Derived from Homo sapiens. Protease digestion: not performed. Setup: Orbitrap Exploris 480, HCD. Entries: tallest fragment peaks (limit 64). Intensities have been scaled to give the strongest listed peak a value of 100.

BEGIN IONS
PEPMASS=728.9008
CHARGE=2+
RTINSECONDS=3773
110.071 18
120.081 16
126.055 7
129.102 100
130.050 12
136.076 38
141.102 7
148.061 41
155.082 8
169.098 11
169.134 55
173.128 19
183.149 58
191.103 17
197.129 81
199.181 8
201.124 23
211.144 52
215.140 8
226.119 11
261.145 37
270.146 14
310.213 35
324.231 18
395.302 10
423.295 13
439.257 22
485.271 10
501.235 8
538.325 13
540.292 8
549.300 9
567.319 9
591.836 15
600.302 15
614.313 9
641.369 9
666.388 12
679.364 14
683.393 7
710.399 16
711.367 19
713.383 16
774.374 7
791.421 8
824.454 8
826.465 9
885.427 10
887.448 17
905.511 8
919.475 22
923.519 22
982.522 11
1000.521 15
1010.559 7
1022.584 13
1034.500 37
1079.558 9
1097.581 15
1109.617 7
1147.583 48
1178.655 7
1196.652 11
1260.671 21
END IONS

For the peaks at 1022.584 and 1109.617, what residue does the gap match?
Gap: 87.033 | Match: serine (S) | Residue mass: 87.032

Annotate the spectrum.
y1+ +E at 148.061 | y2+ +L at 261.145 | y7+ at 791.421 | y9+ +GA at 919.475 | y10+ +D at 1034.500 | y11+ +I at 1147.583 | y12+ +I at 1260.671 | y13++ +P at 679.364 | b2+ +VP at 197.129 | b3+ +I at 310.213 | b4+ +I at 423.295 | b5+ +D at 538.325 | b7+ +GA at 666.388 | b9+ +KE at 923.519 | b10+ +V at 1022.584 | b11+ +S at 1109.617 | b12+ +S at 1196.652 | y1-H2O+ at 130.050 | b9-H2O+ at 905.511 | a2+ at 169.134 | a4+ at 395.302 | internal-SL-CO at 173.128 | internal-PI-CO at 183.149 | internal-SL at 201.124 | internal-PI at 211.144 | internal-PII at 324.231 | internal-PIID at 439.257

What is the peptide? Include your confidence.
#1 VPIIDGAKEVSSLE (prob. 0.99)

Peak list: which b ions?
b2, b3, b4, b5, b7, b9, b10, b11 and b12.

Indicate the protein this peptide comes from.
A-kinase anchor protein 12 (AKAP12, Q02952), residues 1380 to 1393.

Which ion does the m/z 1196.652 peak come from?
What appears at m/z 1196.652 is b12+, namely the first 12 residues (VPIIDGAKEVSS), charge 1+.

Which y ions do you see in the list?
y1, y2, y7, y9, y10, y11, y12 and y13.